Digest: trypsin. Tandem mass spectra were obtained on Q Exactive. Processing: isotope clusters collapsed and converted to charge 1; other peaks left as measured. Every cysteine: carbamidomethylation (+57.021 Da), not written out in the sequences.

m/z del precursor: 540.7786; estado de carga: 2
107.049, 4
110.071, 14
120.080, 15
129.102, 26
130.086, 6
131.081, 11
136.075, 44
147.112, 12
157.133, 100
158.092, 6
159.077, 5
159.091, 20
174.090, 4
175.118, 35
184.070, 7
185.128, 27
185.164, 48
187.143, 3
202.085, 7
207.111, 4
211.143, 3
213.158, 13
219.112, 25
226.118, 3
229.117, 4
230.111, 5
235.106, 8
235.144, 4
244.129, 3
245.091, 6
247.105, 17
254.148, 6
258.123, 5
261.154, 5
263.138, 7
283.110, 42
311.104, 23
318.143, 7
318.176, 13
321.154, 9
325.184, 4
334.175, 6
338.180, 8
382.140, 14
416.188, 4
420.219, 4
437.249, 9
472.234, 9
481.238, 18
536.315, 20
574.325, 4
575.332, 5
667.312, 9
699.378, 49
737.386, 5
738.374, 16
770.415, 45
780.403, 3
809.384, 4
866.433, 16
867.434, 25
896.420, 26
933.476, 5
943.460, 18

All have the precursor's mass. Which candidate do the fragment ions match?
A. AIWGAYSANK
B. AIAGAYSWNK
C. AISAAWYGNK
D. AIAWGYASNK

Answer: C
Matched b and y ions stand at 4 for A, 4 for B, 8 for C and 4 for D.

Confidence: 0.99
Peaks accounted for: {"157.133": "a2", "136.075": "imm. Y", "185.128": "b2", "129.102": "y1-H2O", "896.420": "y8", "159.091": "imm. W", "481.238": "y4", "318.176": "y3", "147.112": "y1", "667.312": "y5", "254.148": "b3-H2O", "130.086": "y1-NH3", "230.111": "SAA internal", "261.154": "y2", "416.188": "SAAW internal", "809.384": "y7", "325.184": "b4-H2O", "244.129": "y2-NH3"}